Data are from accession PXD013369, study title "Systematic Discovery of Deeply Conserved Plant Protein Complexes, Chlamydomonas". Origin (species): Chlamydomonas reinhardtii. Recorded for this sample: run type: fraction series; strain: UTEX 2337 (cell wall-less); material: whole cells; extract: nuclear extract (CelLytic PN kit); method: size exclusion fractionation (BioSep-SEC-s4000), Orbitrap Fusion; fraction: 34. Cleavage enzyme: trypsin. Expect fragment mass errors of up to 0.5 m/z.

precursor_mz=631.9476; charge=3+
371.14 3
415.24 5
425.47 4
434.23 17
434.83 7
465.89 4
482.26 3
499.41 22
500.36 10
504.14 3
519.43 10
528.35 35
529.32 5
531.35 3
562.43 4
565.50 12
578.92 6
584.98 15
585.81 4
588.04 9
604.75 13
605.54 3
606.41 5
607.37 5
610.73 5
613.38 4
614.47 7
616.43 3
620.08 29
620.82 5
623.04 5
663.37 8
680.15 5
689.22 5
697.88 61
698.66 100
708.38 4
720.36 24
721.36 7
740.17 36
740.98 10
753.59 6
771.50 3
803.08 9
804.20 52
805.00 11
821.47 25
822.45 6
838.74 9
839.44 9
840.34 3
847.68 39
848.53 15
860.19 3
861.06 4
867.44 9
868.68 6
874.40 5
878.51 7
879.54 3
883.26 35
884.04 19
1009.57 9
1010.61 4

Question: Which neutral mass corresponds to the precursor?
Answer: Mass (neutral) 1892.821 Da, computed as (m/z − 1.00728) × 3.

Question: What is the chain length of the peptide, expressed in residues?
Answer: Number of residues: 17.

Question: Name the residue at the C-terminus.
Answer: R, arginine.

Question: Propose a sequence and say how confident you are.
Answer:
* EC(cam)VSHLIGMM(ox)GGSC(cam)ALR [secure, 98%]

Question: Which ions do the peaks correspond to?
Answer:
804.20 → b15^2+
528.35 → y10^2+
883.26 → y16^2+
821.47 → b7-H2O
720.36 → y7
434.23 → y8^2+
584.98 → y11^2+
519.43 → y4
839.44 → b7
1009.57 → b9-H2O
803.08 → y15^2+
588.04 → b10^2+
867.44 → y8
663.37 → y6
721.36 → y7 isotope
753.59 → y14^2+
822.45 → b7-H2O isotope
606.41 → y5
708.38 → b6-H2O
1010.61 → b9-H2O isotope
613.38 → b5
840.34 → b7 isotope
616.43 → b11^2+
371.14 → b3-H2O